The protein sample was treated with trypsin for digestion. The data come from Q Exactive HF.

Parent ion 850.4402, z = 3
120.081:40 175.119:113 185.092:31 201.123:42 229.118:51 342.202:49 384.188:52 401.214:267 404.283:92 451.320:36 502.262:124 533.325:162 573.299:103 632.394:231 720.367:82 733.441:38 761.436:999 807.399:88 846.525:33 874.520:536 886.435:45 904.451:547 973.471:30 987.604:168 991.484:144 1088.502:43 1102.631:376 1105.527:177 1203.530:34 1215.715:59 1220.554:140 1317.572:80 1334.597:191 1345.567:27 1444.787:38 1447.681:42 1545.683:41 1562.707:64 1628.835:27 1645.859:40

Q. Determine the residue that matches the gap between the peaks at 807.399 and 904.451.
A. Difference 97.052, in line with proline (P) (residue mass 97.053).

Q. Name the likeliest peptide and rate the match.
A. (tmtpro)-VEVEILDLNDNSPSFATPER [high, 99%]

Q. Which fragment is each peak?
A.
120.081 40 imm. F
175.119 113 y1
185.092 31 int. SP
201.123 42 int. EV-CO
229.118 51 int. EV
342.202 49 int. VEI
384.188 52 y3-NH3
401.214 267 y3
404.283 92 b1
451.320 36 n/a
502.262 124 y4
533.325 162 b2
573.299 103 y5
632.394 231 b3
720.367 82 y6
733.441 38 a4
761.436 999 b4
807.399 88 y7
846.525 33 a5
874.520 536 b5
886.435 45 y8-H2O
904.451 547 y8
973.471 30 y9-H2O
987.604 168 b6
991.484 144 y9
1088.502 43 y10-NH3
1102.631 376 b7
1105.527 177 y10
1203.530 34 y11-NH3
1215.715 59 b8
1220.554 140 y11
1317.572 80 y12-NH3
1334.597 191 y12
1345.567 27 n/a
1444.787 38 b10
1447.681 42 y13
1545.683 41 y14-NH3
1562.707 64 y14
1628.835 27 b12-NH3
1645.859 40 b12

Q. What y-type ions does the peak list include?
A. y1, y3, y4, y5, y6, y7, y8, y9, y10, y11, y12, y13 and y14.